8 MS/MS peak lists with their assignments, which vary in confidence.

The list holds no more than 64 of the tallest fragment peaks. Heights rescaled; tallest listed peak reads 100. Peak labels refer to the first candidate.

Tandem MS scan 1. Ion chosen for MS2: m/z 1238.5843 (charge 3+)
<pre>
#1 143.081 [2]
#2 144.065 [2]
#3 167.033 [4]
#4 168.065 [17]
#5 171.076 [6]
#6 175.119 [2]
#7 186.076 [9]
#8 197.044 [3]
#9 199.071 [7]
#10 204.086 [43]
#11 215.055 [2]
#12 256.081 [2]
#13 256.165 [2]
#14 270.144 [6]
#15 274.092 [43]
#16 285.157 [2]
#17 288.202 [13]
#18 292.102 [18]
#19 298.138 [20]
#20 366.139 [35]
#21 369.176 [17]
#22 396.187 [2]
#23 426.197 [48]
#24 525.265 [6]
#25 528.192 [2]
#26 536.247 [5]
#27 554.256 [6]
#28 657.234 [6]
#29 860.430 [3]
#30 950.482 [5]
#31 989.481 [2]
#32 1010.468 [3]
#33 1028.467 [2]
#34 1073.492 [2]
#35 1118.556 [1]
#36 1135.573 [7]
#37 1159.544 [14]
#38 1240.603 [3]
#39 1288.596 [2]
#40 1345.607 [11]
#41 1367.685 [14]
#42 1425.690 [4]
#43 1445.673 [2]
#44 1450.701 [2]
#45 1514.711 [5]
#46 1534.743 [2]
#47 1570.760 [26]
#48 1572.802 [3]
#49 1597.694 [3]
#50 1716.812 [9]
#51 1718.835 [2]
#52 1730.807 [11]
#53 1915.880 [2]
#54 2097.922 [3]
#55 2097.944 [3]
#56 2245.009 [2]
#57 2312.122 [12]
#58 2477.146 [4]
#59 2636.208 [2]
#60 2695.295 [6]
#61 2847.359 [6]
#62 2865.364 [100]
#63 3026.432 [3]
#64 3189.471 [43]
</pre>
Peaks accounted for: -
Peptide: not identified

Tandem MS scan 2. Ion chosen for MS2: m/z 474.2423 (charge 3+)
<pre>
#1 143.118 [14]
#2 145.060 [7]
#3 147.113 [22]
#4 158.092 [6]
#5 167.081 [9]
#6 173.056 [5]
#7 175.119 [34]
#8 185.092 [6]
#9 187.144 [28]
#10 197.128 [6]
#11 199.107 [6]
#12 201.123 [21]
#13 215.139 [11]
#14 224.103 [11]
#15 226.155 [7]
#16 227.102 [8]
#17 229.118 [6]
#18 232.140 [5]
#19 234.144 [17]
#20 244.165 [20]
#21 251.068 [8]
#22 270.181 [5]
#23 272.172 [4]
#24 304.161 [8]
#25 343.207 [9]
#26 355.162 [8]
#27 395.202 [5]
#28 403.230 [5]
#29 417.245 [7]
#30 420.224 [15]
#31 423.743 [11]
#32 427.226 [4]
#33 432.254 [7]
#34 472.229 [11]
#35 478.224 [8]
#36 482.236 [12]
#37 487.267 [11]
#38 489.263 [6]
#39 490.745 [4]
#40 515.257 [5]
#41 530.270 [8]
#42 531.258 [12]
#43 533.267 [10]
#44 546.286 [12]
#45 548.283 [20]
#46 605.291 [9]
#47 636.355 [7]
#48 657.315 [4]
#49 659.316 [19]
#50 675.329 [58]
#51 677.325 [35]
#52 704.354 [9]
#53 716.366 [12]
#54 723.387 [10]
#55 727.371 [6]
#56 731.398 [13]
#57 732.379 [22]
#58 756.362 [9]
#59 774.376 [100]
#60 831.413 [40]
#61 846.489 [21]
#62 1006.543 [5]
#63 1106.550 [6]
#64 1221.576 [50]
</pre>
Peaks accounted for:
m/z 175.119: y1
m/z 403.230: y3
m/z 605.291: y5
m/z 704.354: y6
m/z 423.743: y7^2+
m/z 489.263: y8^2+
m/z 1106.550: y9
m/z 1221.576: y10
m/z 675.329: y11^2+
m/z 158.092: y1-17
Peptide: AKDEMK[+14.0157]VSDLDR
Chance of being right: 85%
Calculated mass: 1419.7028 Da | Protein's organism: Homo sapiens

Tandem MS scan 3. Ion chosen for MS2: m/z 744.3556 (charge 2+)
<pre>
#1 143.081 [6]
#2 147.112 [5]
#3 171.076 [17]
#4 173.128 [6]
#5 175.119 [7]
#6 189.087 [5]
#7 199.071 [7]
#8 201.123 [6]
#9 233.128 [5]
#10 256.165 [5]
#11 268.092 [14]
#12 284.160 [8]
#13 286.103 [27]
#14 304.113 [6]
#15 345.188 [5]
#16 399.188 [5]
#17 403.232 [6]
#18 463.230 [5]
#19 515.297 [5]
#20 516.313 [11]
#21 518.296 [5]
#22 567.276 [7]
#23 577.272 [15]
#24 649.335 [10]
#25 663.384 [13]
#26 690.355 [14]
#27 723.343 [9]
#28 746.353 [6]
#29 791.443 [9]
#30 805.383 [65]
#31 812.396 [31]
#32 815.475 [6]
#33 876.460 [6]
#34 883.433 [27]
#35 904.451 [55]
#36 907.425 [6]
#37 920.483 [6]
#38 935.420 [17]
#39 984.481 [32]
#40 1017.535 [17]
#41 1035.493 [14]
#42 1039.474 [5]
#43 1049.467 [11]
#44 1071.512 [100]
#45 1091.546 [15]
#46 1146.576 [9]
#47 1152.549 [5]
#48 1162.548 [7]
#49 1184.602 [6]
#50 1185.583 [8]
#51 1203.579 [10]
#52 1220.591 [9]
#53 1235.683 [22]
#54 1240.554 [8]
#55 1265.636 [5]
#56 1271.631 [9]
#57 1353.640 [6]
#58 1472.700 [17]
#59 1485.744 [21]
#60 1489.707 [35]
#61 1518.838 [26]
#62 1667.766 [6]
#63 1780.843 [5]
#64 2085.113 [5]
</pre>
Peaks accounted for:
m/z 175.119: y1
m/z 518.296: y4
m/z 649.335: y5
m/z 812.396: y6
m/z 883.433: y7
m/z 984.481: y8
m/z 1071.512: y9
m/z 1184.602: y10
m/z 1271.631: y11
m/z 304.113: b3
m/z 199.071: b2-18
m/z 286.103: b3-18
m/z 399.188: b4-18
m/z 189.087: a2
Peptide: DTSISTAYME[+14.0157]LSR
Chance of being right: 85%
Calculated mass: 1486.6974 Da | Protein's organism: Homo sapiens

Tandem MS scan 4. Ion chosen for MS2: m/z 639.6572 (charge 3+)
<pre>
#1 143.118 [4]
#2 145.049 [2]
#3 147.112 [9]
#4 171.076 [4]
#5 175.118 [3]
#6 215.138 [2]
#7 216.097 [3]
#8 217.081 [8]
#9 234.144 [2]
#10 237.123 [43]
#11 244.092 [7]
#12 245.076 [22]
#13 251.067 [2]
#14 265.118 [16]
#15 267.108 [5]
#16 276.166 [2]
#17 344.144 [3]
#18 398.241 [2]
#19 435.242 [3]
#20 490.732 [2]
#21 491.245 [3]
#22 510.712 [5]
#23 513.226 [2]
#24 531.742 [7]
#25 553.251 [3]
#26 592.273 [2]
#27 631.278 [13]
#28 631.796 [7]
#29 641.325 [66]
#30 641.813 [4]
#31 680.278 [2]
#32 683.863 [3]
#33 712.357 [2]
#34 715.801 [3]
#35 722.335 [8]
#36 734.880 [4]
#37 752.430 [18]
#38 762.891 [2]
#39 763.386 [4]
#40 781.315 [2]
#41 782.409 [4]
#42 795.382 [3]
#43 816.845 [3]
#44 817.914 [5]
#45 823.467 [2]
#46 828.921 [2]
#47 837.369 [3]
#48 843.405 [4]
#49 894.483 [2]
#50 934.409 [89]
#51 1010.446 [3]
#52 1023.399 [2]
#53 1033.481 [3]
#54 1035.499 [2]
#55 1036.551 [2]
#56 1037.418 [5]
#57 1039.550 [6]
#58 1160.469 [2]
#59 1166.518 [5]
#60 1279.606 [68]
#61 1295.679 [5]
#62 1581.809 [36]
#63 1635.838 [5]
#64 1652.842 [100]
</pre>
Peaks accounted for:
m/z 147.112: y1
m/z 234.144: y2
m/z 795.382: y9
m/z 1036.551: y11
m/z 1295.679: y14
m/z 683.863: y15^2+
m/z 762.891: y17^2+
m/z 1581.809: y18
m/z 1652.842: y19
m/z 265.118: b2
m/z 782.409: y18-18^2+
m/z 817.914: y19-18^2+
m/z 237.123: a2
m/z 216.097: int. GGT
Peptide: TYAGGTASATK[+14.0157]VSASSGATSK
Chance of being right: 40%

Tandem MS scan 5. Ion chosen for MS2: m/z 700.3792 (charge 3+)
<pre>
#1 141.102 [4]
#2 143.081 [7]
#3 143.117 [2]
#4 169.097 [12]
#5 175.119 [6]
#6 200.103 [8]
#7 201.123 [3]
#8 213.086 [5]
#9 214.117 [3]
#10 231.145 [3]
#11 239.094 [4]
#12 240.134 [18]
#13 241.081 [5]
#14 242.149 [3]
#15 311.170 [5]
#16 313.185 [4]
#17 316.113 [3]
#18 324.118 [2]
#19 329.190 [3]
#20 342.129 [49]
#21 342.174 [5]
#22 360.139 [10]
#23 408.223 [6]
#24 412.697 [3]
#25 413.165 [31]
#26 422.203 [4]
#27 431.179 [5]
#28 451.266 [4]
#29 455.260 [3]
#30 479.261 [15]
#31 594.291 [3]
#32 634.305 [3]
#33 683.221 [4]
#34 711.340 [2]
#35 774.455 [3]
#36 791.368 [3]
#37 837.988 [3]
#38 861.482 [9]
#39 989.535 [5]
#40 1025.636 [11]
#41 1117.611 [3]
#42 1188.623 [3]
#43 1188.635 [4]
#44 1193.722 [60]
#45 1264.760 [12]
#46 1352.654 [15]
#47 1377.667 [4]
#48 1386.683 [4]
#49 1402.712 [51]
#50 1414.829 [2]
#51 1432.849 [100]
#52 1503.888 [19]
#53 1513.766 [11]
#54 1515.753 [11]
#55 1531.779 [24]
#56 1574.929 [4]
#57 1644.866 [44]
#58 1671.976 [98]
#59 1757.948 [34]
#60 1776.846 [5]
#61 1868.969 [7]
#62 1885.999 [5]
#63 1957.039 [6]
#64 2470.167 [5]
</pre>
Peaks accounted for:
m/z 774.455: y7
m/z 861.482: y8
m/z 989.535: y9
m/z 1117.611: y10
m/z 1188.635: y11
m/z 1531.779: y14
m/z 1644.866: y15
m/z 1757.948: y16
m/z 1885.999: y17
m/z 1957.039: y18
m/z 143.081: b2
m/z 214.117: b3
m/z 342.174: b4
m/z 455.260: b5
m/z 1386.683: y13-17
m/z 1513.766: y14-18
m/z 1868.969: y17-17
m/z 313.185: int. AQL
Peptide: AAAQLLQSQAQQSGAQQTK[+14.0157]K
Chance of being right: 45%
Other possibilities: AAAQLLQSQAQQSGAQQTKK[+14.0157] (40%)
Positional isomers that this scan does not fully resolve.
Protein's organism: Homo sapiens

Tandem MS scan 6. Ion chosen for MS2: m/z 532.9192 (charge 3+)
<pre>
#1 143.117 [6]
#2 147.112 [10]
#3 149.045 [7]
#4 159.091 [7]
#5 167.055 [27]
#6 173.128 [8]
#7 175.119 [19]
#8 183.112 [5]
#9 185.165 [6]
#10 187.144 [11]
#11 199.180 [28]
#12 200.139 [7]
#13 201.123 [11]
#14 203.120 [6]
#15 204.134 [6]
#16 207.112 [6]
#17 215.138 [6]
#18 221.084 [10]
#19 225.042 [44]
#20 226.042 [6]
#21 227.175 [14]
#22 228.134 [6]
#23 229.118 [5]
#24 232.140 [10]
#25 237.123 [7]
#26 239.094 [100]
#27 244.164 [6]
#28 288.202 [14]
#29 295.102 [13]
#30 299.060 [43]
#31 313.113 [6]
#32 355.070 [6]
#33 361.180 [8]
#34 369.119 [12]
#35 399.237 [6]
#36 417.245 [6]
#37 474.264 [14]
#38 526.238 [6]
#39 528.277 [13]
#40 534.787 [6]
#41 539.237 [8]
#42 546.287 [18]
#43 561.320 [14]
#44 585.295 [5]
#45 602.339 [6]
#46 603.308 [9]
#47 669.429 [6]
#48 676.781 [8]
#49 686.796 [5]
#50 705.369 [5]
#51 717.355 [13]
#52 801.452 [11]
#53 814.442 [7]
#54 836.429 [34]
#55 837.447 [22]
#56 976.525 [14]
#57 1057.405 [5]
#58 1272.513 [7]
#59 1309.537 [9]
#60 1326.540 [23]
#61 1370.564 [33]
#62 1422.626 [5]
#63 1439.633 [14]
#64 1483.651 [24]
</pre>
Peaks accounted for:
m/z 175.119: y1
m/z 288.202: y2
m/z 417.245: y3
m/z 546.287: y4
m/z 1057.405: y8
m/z 1370.564: y11
m/z 1483.651: y12
m/z 227.175: b2
m/z 1309.537: b11
m/z 1422.626: b12
m/z 399.237: y3-18
m/z 528.277: y4-18
m/z 676.781: y11-18^2+
m/z 199.180: a2
Peptide: LLVVDQETDEELR, carrying a calcium ion in place of two protons (+37.947 Da) at an undetermined site
Chance of being right: 90%
Protein's organism: Homo sapiens

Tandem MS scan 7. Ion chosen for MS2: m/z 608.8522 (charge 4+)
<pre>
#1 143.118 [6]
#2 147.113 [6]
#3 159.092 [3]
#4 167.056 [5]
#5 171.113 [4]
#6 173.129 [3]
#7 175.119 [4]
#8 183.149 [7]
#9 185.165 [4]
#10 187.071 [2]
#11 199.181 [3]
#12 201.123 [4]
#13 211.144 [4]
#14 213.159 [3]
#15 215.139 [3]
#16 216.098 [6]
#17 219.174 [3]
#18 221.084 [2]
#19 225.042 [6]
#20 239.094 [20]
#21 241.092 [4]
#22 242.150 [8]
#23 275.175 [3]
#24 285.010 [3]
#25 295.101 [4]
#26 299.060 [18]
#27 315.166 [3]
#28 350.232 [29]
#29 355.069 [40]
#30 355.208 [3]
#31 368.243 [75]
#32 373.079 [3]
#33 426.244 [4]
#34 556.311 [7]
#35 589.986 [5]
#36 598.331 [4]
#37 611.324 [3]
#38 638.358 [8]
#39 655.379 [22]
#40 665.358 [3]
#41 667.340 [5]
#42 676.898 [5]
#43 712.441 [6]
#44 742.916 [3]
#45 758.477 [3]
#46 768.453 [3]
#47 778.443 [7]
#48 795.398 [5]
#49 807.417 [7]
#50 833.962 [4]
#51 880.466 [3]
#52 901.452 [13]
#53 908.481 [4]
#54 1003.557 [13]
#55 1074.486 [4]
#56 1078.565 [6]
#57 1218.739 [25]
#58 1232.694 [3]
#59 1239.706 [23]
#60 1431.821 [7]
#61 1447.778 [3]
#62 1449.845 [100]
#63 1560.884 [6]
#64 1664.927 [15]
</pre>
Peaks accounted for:
m/z 147.113: y1
m/z 355.208: y3
m/z 1239.706: y11
m/z 676.898: y12^2+
m/z 1449.845: y13
m/z 1664.927: y15
m/z 242.150: b2
m/z 556.311: b5
m/z 655.379: b6
m/z 768.453: b7
m/z 201.123: y2-17
m/z 1431.821: y13-18
m/z 1560.884: y14-17
m/z 638.358: b6-17
m/z 315.166: int. VTN
Peptide: LQVTNVLSQPLTQATVK[+14.0157]LEHAK
Chance of being right: 30%
Other possibilities: LQVTNVLSQPLTQATVKLE[+14.0157]HAK (5%)
Positional isomers that this scan does not fully resolve.

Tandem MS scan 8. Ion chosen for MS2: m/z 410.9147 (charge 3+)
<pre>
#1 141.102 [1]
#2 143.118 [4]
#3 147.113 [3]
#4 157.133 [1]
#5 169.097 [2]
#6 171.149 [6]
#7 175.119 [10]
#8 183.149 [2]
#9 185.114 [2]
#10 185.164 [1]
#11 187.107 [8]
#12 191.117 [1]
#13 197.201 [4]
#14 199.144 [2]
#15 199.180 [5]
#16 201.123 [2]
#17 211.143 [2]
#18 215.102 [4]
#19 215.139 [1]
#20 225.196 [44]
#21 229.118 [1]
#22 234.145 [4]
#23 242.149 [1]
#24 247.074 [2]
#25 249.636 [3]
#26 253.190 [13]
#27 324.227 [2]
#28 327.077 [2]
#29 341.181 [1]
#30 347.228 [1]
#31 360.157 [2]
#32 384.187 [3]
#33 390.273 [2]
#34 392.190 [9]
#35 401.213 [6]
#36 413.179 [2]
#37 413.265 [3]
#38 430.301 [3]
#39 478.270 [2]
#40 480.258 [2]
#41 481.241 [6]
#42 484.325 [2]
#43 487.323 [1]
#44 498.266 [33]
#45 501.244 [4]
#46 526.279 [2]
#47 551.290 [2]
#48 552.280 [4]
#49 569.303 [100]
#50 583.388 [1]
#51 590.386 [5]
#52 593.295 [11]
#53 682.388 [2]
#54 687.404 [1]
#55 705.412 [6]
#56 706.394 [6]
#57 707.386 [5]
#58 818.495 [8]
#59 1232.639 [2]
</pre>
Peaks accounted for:
m/z 147.113: y1
m/z 390.273: y3
m/z 590.386: y5
m/z 705.412: y6
m/z 818.495: y7
m/z 199.144: b2
m/z 687.404: y6-18
m/z 171.149: a2
Peptide: VVDVLDSIK[+14.0157]TK
Chance of being right: 35%

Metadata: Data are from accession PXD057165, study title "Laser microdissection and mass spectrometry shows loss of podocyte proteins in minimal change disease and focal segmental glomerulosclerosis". The material is from Homo sapiens. Experimental condition: material: kidney glomeruli (laser-microdissected, FFPE biopsy); clinical group: membranous nephropathy. The protease here was trypsin. The spectra were recorded on Q Exactive.